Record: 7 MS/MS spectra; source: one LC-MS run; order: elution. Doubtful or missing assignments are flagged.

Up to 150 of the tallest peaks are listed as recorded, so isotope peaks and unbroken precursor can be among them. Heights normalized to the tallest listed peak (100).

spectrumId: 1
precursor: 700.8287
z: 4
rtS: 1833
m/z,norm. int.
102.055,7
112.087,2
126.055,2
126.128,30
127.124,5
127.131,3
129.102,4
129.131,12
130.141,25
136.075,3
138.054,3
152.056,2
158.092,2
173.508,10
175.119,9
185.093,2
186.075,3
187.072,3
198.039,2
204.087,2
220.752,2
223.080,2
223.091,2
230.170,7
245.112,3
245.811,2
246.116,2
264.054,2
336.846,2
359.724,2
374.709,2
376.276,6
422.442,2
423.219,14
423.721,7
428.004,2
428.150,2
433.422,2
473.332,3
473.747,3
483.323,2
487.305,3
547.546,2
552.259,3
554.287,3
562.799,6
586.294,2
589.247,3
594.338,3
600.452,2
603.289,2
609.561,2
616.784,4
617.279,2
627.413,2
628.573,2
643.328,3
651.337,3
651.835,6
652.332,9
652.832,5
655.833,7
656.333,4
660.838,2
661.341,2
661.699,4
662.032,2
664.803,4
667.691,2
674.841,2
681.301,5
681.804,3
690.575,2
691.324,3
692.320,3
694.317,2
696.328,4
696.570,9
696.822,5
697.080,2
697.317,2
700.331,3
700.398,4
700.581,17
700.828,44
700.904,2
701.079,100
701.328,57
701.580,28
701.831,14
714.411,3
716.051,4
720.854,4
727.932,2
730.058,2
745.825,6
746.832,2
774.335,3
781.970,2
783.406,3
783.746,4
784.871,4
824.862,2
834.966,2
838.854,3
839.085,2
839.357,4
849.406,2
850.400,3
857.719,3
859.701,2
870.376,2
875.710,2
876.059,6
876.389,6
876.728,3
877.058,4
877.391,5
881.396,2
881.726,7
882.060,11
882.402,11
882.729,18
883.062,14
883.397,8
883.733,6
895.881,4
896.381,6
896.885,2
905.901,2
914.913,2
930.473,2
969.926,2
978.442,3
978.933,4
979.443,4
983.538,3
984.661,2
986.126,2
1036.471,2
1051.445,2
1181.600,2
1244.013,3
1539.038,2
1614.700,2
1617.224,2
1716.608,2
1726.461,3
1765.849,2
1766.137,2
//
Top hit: [TMT6plex]-SQREDEEEEEGENYQ[Deamidated]K[TMT6plex]GER (0.55); else [TMT6plex]-SQREDEEEEEGEN[Deamidated]YQK[TMT6plex]GER (0.40)
The peaks do not settle the modification site.
Measured neutral mass: 2799.286 Da
Peak assignments under the best match: 175.12 y1, 359.72 y4(2+), 562.80 y7(2+), 655.83 y9(2+), 784.87 y11(2+), 849.41 y12(2+), 978.44 y14(2+), 423.22 b5(2+), 552.26 b7(2+), 616.78 b8(2+), 681.30 b9(2+), 745.83 b10(2+), 774.34 b11(2+), 838.85 b12(2+), 895.88 b13(2+), 876.06 b18(3+), 158.09 y1-NH3, 554.29 y7-NH3(2+), 969.93 y14-NH3(2+), 696.33 parent-H2O(4+), 696.57 parent-NH3(4+), 700.83 parent(4+), 102.06 Imm-E, 112.09 Imm-R-NH3, 136.08 Imm-Y, 230.17 tag ion, 126.13 reporter, 127.12 reporter, 127.13 reporter, 129.13 reporter, 130.14 reporter, 423.72 b5(2+) M+1, 617.28 b8(2+) M+1, 656.33 y9(2+) M+1, 681.80 b9(2+) M+1, 696.82 parent-NH3(4+) M+1, 701.08 parent(4+) M+1, 701.33 parent(4+) M+2, 701.58 parent(4+) M+3, 839.36 b12(2+) M+1, 876.39 b18(3+) M+1, 876.73 b18(3+) M+2, 877.06 b18(3+) M+3, 896.38 b13(2+) M+1, 896.89 b13(2+) M+2

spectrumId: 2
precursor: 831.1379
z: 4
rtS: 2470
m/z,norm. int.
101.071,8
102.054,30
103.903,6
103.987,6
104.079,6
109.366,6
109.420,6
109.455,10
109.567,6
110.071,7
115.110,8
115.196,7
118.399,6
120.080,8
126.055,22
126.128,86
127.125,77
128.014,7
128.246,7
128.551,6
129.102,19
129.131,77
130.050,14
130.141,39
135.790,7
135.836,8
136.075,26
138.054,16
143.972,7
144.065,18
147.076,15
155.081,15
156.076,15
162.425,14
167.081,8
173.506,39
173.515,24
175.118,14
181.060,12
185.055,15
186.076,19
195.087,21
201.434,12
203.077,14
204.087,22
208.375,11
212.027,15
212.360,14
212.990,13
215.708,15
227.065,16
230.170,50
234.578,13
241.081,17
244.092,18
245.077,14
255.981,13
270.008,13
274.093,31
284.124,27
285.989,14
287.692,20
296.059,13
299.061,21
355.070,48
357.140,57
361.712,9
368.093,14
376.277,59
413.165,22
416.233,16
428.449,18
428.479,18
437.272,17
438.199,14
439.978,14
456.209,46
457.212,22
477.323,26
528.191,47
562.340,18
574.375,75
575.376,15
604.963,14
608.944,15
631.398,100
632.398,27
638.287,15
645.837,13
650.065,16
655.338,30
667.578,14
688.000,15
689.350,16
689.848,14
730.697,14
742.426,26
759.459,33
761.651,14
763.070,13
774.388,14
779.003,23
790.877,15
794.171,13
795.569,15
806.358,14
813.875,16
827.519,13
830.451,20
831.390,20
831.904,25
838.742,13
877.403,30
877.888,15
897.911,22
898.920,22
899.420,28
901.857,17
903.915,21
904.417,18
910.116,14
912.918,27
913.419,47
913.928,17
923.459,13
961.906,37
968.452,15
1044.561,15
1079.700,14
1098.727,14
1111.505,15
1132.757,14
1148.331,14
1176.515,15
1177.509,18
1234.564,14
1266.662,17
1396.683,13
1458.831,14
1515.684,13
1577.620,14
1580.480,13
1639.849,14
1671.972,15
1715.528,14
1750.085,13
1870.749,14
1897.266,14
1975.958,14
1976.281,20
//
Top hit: [TMT6plex]-ADASEAHES[Phospho]SSRGEAGAPGEEDIQGPTK[TMT6plex] (0.35); else [TMT6plex]-ADAS[Phospho]EAHESSSRGEAGAPGEEDIQGPTK[TMT6plex] (0.20); else [TMT6plex]-ADASEAHESS[Phospho]SRGEAGAPGEEDIQGPTK[TMT6plex] (0.15); else [TMT6plex]-ADASEAHESSS[Phospho]RGEAGAPGEEDIQGPTK[TMT6plex] (0.15)
The peaks do not settle the modification site.
Measured neutral mass: 3320.522 Da
Peak assignments under the best match: 376.28 y1, 477.32 y2, 574.38 y3, 287.69 y3(2+), 631.40 y4, 759.46 y5, 416.23 b2, 774.39 b6, 961.91 b17(2+), 779.00 b21(3+), 742.43 y5-NH3, 877.40 b16-H3PO4(2+), 912.92 b17-H3PO4(2+), 1176.52 b22-H3PO4(2+), 284.12 internal PGE, 413.17 internal PGEE, 528.19 internal PGEED, 101.07 Imm-Q, 102.05 Imm-E, 110.07 Imm-H, 230.17 tag ion, 126.13 reporter, 127.13 reporter, 129.13 reporter, 130.14 reporter, 575.38 y3 M+1, 632.40 y4 M+1, 913.42 b17-H3PO4(2+) M+1, 913.93 b17-H3PO4(2+) M+2

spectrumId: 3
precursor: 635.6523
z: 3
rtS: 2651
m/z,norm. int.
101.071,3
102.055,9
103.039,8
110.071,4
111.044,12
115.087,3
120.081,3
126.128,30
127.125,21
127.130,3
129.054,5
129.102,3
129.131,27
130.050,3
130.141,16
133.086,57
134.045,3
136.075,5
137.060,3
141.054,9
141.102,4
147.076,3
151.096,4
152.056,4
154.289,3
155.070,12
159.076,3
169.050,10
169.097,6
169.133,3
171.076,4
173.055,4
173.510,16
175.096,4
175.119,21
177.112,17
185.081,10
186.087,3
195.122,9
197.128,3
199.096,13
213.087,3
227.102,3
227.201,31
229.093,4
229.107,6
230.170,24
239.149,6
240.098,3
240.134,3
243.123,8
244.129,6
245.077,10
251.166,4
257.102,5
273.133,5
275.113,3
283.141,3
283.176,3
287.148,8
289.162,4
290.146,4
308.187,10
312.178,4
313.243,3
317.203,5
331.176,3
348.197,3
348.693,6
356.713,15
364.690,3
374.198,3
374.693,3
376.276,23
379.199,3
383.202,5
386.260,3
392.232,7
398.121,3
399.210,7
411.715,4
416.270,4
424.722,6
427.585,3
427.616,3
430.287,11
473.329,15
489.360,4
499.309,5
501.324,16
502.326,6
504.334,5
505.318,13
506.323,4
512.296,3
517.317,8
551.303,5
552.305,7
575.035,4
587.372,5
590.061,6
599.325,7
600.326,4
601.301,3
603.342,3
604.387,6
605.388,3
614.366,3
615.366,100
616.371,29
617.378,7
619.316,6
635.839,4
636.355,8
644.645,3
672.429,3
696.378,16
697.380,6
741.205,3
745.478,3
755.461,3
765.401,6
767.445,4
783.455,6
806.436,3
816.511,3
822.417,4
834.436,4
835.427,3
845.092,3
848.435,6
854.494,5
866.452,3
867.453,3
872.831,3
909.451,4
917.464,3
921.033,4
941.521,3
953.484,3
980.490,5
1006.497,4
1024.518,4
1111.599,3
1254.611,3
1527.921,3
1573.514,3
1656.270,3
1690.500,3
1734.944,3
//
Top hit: [TMT6plex]-SIANPAASTS[Phospho]PSLSHR (0.99)
Calculated mass: 1903.9356 Da | Error: -0.3 ppm | Measured neutral mass: 1903.935 Da | Residues the ladder does not order: P5-A6, T9-S10
Peak assignments: 175.12 y1, 312.18 y2, 399.21 y3, 512.30 y4, 599.33 y5, 696.38 y6, 348.69 y6(2+), 317.20 b1, 430.29 b2, 501.32 b3, 615.37 b4, 783.46 b6, 854.49 b7, 941.52 b8, 765.40 y7-H3PO4, 383.20 y7-H3PO4(2+), 866.45 y8-H3PO4, 953.48 y9-H3PO4, 1024.52 y10-H3PO4, 1111.60 b10-H3PO4, 473.33 a3, 587.37 a4, 755.46 a6, 240.13 internal PAA, 283.14 internal ANP, 110.07 Imm-H, 230.17 tag ion, 126.13 reporter, 127.13 reporter, 127.13 reporter, 129.13 reporter, 130.14 reporter, 502.33 b3 M+1, 600.33 y5 M+1, 616.37 b4 M+1, 617.38 b4 M+2, 697.38 y6 M+1, 867.45 y8-H3PO4 M+1

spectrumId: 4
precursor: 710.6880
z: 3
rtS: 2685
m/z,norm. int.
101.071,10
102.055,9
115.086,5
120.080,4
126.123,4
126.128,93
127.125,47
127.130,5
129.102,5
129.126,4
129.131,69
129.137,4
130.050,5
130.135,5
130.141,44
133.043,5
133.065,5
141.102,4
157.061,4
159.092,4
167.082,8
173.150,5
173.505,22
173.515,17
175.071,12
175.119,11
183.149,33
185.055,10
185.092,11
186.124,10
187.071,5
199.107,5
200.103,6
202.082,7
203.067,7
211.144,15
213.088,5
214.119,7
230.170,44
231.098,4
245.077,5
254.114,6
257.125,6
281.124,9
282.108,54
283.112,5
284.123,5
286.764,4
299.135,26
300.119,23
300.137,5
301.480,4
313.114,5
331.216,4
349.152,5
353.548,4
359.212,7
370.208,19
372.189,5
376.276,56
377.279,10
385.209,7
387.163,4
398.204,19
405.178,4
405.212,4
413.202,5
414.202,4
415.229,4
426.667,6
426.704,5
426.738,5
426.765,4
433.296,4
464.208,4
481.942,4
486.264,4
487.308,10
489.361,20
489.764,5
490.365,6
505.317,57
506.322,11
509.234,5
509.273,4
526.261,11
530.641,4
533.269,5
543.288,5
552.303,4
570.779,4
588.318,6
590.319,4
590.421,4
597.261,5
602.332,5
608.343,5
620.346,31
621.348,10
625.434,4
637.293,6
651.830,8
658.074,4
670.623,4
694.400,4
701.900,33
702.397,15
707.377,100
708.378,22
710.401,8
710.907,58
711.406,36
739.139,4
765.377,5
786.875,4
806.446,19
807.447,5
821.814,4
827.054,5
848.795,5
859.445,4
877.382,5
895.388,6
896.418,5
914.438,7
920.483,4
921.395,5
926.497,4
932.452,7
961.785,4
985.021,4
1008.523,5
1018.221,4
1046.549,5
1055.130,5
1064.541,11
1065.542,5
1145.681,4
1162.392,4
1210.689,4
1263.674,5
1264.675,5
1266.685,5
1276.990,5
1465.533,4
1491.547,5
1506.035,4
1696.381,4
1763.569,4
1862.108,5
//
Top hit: DSPLPSNVQQGSNVSDEK[TMT6plex] (0.99)
Calculated mass: 2129.0439 Da | Error: -0.8 ppm | Measured neutral mass: 2129.042 Da | Residues the ladder does not order: D1-S2, P5-Q10, G11-S12
Peak assignments: 376.28 y1, 505.32 y2, 620.35 y3, 707.38 y4, 806.45 y5, 920.48 y6, 1064.54 y8, 203.07 b2, 300.12 b3, 413.20 b4, 487.31 y2-H2O, 602.33 y3-H2O, 651.83 y10-H2O(2+), 185.06 b2-H2O, 282.11 b3-H2O, 175.07 a2, 385.21 a4, 281.12 internal PSN-H2O, 299.14 internal PSN, 387.16 internal QGSN, 398.20 internal PSNV, 509.27 internal PLPSN, 526.26 internal PSNVQ, 608.34 internal PLPSNV, 101.07 Imm-Q, 102.06 Imm-E, 230.17 tag ion, 126.12 reporter, 126.13 reporter, 127.13 reporter, 127.13 reporter, 129.13 reporter, 129.13 reporter, 129.14 reporter, 130.14 reporter, 130.14 reporter, 283.11 b3-H2O M+1, 300.14 internal PSN M+1, 377.28 y1 M+1, 506.32 y2 M+1, 621.35 y3 M+1, 708.38 y4 M+1, 807.45 y5 M+1, 1065.54 y8 M+1

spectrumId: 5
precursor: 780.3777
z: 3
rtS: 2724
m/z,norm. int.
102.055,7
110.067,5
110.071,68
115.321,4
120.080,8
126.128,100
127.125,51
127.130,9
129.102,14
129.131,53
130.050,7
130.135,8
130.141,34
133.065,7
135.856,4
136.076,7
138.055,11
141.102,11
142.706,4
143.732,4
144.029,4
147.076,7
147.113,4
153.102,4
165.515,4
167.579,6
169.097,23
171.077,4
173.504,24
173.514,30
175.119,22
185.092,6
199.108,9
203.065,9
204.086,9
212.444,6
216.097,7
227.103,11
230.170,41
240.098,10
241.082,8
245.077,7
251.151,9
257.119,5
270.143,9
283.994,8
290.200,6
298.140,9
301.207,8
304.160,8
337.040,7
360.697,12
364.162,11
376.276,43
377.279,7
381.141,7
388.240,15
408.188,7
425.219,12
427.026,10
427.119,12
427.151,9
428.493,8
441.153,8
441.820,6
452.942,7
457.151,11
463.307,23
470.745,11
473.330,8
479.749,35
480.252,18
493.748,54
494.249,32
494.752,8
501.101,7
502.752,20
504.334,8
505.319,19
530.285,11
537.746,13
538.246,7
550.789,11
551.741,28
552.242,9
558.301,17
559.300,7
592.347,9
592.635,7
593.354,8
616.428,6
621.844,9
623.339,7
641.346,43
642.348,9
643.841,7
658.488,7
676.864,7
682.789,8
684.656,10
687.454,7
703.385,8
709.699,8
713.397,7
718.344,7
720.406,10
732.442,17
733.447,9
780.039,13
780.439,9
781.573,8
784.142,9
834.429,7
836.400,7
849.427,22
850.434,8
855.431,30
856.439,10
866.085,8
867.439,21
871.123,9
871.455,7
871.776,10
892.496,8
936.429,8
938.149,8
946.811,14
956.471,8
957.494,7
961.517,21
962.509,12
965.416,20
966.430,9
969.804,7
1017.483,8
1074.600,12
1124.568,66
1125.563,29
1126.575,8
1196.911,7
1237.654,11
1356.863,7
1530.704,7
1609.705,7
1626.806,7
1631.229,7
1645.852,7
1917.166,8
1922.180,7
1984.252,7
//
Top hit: [TMT6plex]-ASPSS[Phospho]PEHLPATPAESPAQR (0.75); else [TMT6plex]-ASPS[Phospho]SPEHLPATPAESPAQR (0.25)
The peaks do not settle the modification site.
Measured neutral mass: 2338.111 Da
Peak assignments under the best match: 175.12 y1, 558.30 y5, 855.43 y8, 956.47 y9, 1124.57 y11, 1237.65 y12, 301.21 b1, 388.24 b2, 965.42 b7, 551.74 b8(2+), 641.35 b5-H3PO4, 867.44 b7-H3PO4, 502.75 b8-H3PO4(2+), 270.14 internal PAT, 298.14 internal PAE, 364.16 internal PEH, 102.06 Imm-E, 110.07 Imm-H, 230.17 tag ion, 126.13 reporter, 127.13 reporter, 127.13 reporter, 129.13 reporter, 130.14 reporter, 130.14 reporter, 552.24 b8(2+) M+1, 559.30 y5 M+1, 642.35 b5-H3PO4 M+1, 856.44 y8 M+1, 1125.56 y11 M+1, 1126.58 y11 M+2

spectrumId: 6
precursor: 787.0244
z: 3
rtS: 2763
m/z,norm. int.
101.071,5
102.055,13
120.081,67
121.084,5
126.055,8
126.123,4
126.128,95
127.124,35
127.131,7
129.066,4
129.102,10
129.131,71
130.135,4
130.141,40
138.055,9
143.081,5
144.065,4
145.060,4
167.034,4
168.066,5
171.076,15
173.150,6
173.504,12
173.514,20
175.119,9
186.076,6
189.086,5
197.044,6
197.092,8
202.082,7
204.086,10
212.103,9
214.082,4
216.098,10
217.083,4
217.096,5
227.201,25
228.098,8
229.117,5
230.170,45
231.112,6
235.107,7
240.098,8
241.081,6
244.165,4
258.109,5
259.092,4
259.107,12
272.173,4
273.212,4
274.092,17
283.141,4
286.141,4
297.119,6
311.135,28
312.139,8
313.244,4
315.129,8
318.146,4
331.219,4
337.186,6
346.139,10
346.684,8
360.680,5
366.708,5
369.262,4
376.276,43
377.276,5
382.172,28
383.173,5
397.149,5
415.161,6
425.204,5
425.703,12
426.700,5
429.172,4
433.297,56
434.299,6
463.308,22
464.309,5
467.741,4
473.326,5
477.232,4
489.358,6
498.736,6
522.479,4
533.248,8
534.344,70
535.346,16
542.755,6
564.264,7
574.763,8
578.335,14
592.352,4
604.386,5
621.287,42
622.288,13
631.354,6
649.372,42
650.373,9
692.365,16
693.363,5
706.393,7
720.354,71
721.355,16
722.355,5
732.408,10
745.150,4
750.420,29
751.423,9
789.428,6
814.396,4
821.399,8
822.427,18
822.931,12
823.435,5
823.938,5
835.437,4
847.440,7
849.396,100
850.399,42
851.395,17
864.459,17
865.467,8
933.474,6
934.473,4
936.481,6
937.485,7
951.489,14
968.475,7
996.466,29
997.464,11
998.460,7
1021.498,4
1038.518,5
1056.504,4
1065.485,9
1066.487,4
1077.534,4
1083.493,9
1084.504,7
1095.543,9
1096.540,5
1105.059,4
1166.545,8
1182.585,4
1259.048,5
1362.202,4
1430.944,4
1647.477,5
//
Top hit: [TMT6plex]-C[Carbamidomethyl]SGVEFST[Phospho]SGSSNTDTGK[TMT6plex] (0.45); else [TMT6plex]-C[Carbamidomethyl]SGVEFSTS[Phospho]GSSNTDTGK[TMT6plex] (0.35); else [TMT6plex]-C[Carbamidomethyl]SGVEFSTSGS[Phospho]SNTDTGK[TMT6plex] (0.10)
The peaks do not settle the modification site.
Measured neutral mass: 2358.051 Da
Peak assignments under the best match: 376.28 y1, 433.30 y2, 534.34 y3, 649.37 y4, 750.42 y5, 864.46 y6, 951.49 y7, 1038.52 y8, 1095.54 y9, 1182.59 y10, 477.23 b2, 996.47 b7, 732.41 y5-H2O, 366.71 y5-H2O(2+), 847.44 y6-NH3, 933.47 y7-H2O, 467.74 y7-NH3(2+), 1021.50 y8-NH3, 1077.53 y9-H2O, 1166.55 b9-H3PO4, 968.48 a7, 286.14 internal GVE, 102.06 Imm-E, 120.08 Imm-F, 230.17 tag ion, 126.12 reporter, 126.13 reporter, 127.12 reporter, 127.13 reporter, 129.13 reporter, 130.14 reporter, 130.14 reporter, 121.08 Imm-F M+1, 377.28 y1 M+1, 434.30 y2 M+1, 535.35 y3 M+1, 650.37 y4 M+1, 751.42 y5 M+1, 865.47 y6 M+1, 934.47 y7-H2O M+1, 997.46 b7 M+1, 998.46 b7 M+2, 1096.54 y9 M+1

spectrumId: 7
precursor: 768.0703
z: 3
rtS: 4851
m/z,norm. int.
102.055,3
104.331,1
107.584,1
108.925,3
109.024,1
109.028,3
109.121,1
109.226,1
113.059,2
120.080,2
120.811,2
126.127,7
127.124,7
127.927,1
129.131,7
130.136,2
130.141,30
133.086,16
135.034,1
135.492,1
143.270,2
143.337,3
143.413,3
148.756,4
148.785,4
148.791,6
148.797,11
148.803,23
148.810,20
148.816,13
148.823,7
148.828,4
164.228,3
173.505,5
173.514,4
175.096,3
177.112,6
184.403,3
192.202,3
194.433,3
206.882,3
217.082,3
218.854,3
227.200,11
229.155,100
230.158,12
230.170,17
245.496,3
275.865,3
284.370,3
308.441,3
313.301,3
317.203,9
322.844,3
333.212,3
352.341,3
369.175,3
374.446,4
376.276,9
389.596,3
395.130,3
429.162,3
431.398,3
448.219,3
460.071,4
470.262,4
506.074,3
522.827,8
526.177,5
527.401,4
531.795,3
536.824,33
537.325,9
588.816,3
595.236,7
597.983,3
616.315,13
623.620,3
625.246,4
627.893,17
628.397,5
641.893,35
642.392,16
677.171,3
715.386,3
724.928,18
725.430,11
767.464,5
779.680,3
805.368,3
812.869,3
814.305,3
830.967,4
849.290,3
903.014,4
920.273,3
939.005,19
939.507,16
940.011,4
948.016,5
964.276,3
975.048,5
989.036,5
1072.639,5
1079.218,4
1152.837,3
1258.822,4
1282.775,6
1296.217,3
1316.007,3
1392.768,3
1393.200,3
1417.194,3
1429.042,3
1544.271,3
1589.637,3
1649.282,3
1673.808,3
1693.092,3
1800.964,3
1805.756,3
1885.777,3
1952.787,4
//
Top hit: [TMT6plex]-SPSDVK[TMT6plex]PLPS[Phospho]PDTDVPL (0.99)
Calculated mass: 2301.1911 Da | Error: -0.9 ppm | Measured neutral mass: 2301.189 Da | Residues the ladder does not order: P2-D4, P7-L8, P9-V15, P16-L17
Peak assignments: 229.16 y2, 317.20 b1, 616.32 b4, 715.39 b5, 1072.64 b6, 536.82 b6(2+), 1282.78 b8, 641.89 b8(2+), 724.93 b10-H3PO4(2+), 830.97 b12-H3PO4(2+), 939.01 b14-H3PO4(2+), 429.16 internal PDTD, 230.17 tag ion, 126.13 reporter, 127.12 reporter, 129.13 reporter, 130.14 reporter, 130.14 reporter, 230.16 y2 M+1, 537.33 b6(2+) M+1, 642.39 b8(2+) M+1, 725.43 b10-H3PO4(2+) M+1, 939.51 b14-H3PO4(2+) M+1, 940.01 b14-H3PO4(2+) M+2

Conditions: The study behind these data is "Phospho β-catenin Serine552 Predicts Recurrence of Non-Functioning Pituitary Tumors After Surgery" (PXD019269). Species of origin: Homo sapiens. Experimental condition: material: pituitary tumour tissue; clinical group: non-functioning pituitary tumour; extract: TiO2 phosphopeptide enrichment; tmt channels: non-invasive/non-recurrent (126), invasive (127, 129), recurrent (130); fraction: bRPLC fraction 2. The digesting enzyme was trypsin. Acquisition details: instrument LTQ Orbitrap, fragmentation HCD.